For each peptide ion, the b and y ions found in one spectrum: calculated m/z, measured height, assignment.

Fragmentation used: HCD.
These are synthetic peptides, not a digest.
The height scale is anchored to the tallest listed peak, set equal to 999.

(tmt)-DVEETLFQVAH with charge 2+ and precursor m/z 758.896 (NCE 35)
- 156.0768/999 "y1"
- 227.1139/410 "y2"
- 326.1823/90 "y3"
- 345.1971/130 "b1"
- 444.2656/70 "b2"
- 573.3082/70 "b3"
- 702.3508/140 "b4"
- 803.3984/310 "b5"
- 916.4825/480 "b6"
- 1063.5509/240 "b7"
- 1191.6095/220 "b8"
- 1290.6779/70 "b9"
- 1361.7150/60 "b10"

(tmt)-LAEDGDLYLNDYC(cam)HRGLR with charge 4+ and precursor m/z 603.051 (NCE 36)
- 175.1190/150 "y1"
- 288.2030/10 "y2"
- 319.6959/10 "y5^2+"
- 343.2543/110 "b1"
- 345.2245/40 "y3"
- 399.7112/20 "y6^2+"
- 414.2914/150 "b2"
- 481.2429/390 "y7^2+"
- 538.7563/90 "y8^2+"
- 543.3340/180 "b3"
- 595.7778/460 "y9^2+"
- 638.3845/20 "y5"
- 652.3198/689 "y10^2+"
- 658.3609/150 "b4"
- 715.3824/120 "b5"
- 733.8515/559 "y11^2+"
- 790.3936/100 "y12^2+"
- 830.4093/999 "b6"
- 847.9070/30 "y13^2+"
- 876.4177/20 "y14^2+"
- 943.4934/320 "b7"
- 1106.5568/60 "b8"

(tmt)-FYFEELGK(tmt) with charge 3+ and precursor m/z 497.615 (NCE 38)
- 376.2757/190 "y1"
- 433.2972/999 "y2"
- 540.3019/939 "b2"
- 546.3813/390 "y3"
- 675.4238/240 "y4"
- 687.3704/110 "b3"
- 804.4664/40 "y5"
- 816.4130/60 "b4"
- 945.4556/30 "b5"

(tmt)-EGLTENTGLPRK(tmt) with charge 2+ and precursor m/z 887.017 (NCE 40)
- 359.2128/647 "b1"
- 376.2757/999 "y1"
- 416.2343/759 "b2"
- 507.8165/92 "y7^2+"
- 529.3184/518 "b3"
- 629.4296/351 "y3"
- 630.3660/222 "b4"
- 699.3829/92 "b11^2+"
- 707.9144/111 "y11^2+"
- 759.4086/407 "b5"
- 799.5352/222 "y5"
- 873.4515/296 "b6"
- 900.5828/185 "y6"
- 974.4992/111 "b7"
- 1014.6257/426 "y7"
- 1031.5206/444 "b8"
- 1143.6683/185 "y8"
- 1144.6047/314 "b9"
- 1244.7161/333 "y9"
- 1357.8000/166 "y10"
- 1397.7587/240 "b11"
- 1414.8215/333 "y11"